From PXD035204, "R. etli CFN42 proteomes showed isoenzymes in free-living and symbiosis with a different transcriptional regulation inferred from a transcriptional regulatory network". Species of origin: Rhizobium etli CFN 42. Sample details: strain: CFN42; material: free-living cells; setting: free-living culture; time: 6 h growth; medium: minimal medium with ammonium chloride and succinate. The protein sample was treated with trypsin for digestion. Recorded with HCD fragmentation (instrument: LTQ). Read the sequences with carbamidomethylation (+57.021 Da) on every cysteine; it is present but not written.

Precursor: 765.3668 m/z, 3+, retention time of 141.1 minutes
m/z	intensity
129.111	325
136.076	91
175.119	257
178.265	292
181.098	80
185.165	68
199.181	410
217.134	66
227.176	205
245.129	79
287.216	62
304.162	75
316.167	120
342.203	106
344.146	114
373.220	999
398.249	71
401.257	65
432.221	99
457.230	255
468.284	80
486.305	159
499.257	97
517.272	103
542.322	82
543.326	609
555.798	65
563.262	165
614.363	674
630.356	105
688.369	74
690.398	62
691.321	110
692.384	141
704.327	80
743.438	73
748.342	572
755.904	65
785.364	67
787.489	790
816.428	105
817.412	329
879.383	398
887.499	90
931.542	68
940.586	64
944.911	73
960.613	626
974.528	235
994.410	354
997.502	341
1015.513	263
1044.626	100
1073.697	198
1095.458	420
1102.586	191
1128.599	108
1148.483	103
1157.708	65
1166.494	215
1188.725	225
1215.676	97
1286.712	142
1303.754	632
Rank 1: IPSAVGYQ[+0.9840]PTLATDMGQMQER
Probability: 95%
Also possible: none
Calculated monoisotopic mass: 2293.0719 Da
Precursor mass error: +2.9 ppm
Explained intensity: 30%
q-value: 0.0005
Protein's organism: Rhizobium etli
Precursor neutral mass: 2293.079 Da
Order taken from the database: I1-V5, G6-Y7, P9-T10
Fragment matches:
imm(Y): 136.076
y1: 175.119
y2: 304.162
y3: 432.221
b5: 468.284
y4: 563.262
b7: 688.369
y5: 691.321
y6: 748.342
b8: 817.412
y7: 879.383
y8: 994.410
b10-H2O: 997.502
b10: 1015.513
y9: 1095.458
b11: 1128.599
y10-H2O: 1148.483
y10: 1166.494